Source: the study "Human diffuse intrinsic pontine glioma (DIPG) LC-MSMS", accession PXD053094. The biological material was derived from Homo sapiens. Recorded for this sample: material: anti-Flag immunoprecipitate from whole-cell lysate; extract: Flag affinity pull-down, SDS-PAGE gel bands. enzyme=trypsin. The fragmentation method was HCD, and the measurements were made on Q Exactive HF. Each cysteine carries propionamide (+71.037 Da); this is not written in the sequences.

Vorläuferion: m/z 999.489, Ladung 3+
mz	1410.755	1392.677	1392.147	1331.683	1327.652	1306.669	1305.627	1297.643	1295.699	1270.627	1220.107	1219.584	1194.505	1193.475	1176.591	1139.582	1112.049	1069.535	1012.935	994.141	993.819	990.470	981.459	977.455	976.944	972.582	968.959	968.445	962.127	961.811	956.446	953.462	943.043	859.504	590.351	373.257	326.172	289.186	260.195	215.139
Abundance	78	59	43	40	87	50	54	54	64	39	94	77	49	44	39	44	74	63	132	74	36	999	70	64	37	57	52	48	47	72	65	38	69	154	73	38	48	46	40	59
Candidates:
1. ITENTSQYQGVVVYSMADIPLGFGVAAK with a calcium ion in place of two protons (+37.947 Da); the site is not settled [40%]
Peak labels:
215.139	b2+
289.186	y3+
326.172	b3-H2O+
859.504	y9+
972.582	y10+
993.819	precursor-NH3+++
1112.049	y21++
1219.584	y23++
1327.652	y13+